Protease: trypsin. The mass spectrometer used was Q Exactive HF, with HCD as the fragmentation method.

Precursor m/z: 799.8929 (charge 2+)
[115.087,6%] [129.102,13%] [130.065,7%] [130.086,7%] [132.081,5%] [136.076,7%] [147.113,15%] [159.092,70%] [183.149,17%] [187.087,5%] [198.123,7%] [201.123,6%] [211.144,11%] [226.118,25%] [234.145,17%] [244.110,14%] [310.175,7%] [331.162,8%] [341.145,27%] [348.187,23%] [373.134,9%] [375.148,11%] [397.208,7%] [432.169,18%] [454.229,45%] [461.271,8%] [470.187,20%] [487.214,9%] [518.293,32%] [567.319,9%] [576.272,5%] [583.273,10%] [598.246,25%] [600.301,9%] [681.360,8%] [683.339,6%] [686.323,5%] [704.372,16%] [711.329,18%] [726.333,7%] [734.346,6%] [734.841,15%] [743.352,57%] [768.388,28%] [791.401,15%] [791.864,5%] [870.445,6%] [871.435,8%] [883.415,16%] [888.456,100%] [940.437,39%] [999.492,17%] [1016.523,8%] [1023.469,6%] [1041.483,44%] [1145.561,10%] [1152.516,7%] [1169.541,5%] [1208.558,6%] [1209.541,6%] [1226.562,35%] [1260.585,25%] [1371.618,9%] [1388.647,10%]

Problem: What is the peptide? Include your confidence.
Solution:
* LPQDEQPSWGLNSK, 99%

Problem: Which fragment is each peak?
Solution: 129.10 y1-H2O, 130.09 y1-NH3, 147.11 y1, 159.09 immonium W, 183.15 a2, 198.12 internal PQ-CO, 211.14 b2, 226.12 internal PQ, 234.15 y2, 244.11 internal WG, 331.16 y3-NH3, 341.15 internal PQD, 348.19 y3, 373.13 internal QDE, 454.23 b4, 461.27 y4, 470.19 internal PQDE, 518.29 y5, 583.27 b5, 598.25 internal PQDEQ, 683.34 a6, 704.37 y6, 711.33 b6, 734.35 y13-H2O^2+, 734.84 y13-NH3^2+, 743.35 y13^2+, 791.40 y7, 870.45 y8-H2O, 871.44 y8-NH3, 888.46 y8, 999.49 y9-NH3, 1016.52 y9, 1145.56 y10, 1260.59 y11, 1371.62 y12-NH3, 1388.65 y12

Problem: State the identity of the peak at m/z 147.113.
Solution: The peak at m/z 147.113 comes from y1, that is, the last residue (K), charge 1+.

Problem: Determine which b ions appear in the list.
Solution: b2, b4, b5 and b6.

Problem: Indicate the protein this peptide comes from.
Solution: Peptidase family M49 (PBR_0117, D8DXT4), residues 194 to 207.